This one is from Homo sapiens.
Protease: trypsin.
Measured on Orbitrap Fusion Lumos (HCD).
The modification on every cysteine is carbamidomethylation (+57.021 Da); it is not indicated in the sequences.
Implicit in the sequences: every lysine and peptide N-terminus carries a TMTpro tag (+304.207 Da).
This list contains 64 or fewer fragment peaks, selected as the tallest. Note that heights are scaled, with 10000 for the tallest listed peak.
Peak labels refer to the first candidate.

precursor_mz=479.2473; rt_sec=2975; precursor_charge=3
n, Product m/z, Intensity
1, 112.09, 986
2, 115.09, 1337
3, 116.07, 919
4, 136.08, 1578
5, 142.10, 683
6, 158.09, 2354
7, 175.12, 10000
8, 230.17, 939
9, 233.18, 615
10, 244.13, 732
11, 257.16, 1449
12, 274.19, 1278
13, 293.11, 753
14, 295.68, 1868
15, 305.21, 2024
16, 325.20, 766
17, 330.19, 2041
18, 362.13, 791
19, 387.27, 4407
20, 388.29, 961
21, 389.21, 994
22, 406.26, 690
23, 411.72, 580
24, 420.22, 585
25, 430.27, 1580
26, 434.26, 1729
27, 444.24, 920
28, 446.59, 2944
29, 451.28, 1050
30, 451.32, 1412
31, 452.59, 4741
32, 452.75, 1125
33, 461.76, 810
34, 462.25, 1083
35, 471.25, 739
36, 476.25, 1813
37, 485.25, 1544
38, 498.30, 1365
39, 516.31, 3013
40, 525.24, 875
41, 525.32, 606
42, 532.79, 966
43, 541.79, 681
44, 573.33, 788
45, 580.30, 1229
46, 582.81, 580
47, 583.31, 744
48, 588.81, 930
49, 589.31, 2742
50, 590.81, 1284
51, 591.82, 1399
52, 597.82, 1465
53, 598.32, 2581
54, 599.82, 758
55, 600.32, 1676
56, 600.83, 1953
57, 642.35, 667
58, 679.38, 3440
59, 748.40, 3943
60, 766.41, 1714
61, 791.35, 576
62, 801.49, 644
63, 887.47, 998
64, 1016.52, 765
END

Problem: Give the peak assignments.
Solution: 175.12 = y1 +R, 274.19 = y2 +V, 387.27 = y3 +L, 516.31 = y4 +E, 679.38 = y5 +Y, 434.26 = b1 +E, 295.68 = b2++ +R, 525.24 = b5++ +S(+79.97)YE, 158.09 = y1-NH3, 257.16 = y2-NH3, 498.30 = y4-H2O, 748.40 = y6-H3PO4, 452.75 = y7-H3PO4++, 573.33 = b2-NH3, 330.19 = b3-H3PO4++, 411.72 = b4-H3PO4++, 476.25 = b5-H3PO4++, 532.79 = b6-H3PO4++, 406.26 = a1, 446.59 = p-H3PO4+++, 293.11 = YE internal, 112.09 = imm R-NH3, 136.08 = imm Y, 305.21 = intact tag

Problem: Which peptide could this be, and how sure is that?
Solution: ERS(+79.97)YELVR - 0.99

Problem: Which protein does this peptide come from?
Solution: Lysine-specific demethylase 5B (KDM5B, Q9UGL1), residues 1454 to 1461.

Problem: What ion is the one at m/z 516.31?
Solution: m/z: 516.31 | Ion: y4 | Description: the last 4 residues (ELVR), charge 1+

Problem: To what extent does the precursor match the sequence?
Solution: Taking 479.2470 as the calculated m/z, the error equals +0.5 ppm.

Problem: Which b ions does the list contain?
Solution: b1, b2 and b5.